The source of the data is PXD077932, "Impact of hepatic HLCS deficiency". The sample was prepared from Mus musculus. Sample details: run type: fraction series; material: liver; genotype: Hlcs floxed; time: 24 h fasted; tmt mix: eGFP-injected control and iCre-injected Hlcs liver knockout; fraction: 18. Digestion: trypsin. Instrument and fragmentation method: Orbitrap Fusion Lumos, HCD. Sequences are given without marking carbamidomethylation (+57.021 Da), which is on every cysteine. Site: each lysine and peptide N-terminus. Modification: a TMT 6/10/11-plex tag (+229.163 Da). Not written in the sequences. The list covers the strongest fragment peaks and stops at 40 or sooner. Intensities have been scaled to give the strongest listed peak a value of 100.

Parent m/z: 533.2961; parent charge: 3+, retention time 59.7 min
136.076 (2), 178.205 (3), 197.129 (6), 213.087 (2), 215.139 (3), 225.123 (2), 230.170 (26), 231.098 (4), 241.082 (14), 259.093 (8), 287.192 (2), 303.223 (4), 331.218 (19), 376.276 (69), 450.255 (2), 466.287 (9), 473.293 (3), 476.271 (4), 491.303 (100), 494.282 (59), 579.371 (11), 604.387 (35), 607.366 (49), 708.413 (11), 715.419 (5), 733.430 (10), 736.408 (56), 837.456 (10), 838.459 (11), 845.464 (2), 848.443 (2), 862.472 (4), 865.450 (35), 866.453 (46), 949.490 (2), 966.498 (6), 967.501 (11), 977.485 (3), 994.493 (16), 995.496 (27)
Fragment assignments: 376.276 is y1; 491.303 is y2; 604.387 is y3; 733.430 is y4; 862.472 is y5; 331.218 is b1; 494.282 is b2; 607.366 is b3; 736.408 is b4; 865.450 is b5; 994.493 is b6; 473.293 is y2-H2O; 715.419 is y4-H2O; 476.271 is b2-H2O; 303.223 is a1; 466.287 is a2; 579.371 is a3; 708.413 is a4; 837.456 is a5; 966.498 is a6; 231.098 is int. EE-CO; 241.082 is int. EE-H2O; 259.093 is int. EE; 136.076 is imm(Y); 230.170 is intact tag
Suggested sequence: TYLEEELDK
Probability correct: 99%
Runners-up: none
Chemical formula: C66[13C]8H118N12[15N]2O24
Cleavages seen: 8 of 8
Source protein: Kynureninase (Kynu, Q9CXF0)
Location: 85-93
Organism: Mus musculus
Observed mass: 1596.866 Da
Order not fixed by the main ion series: none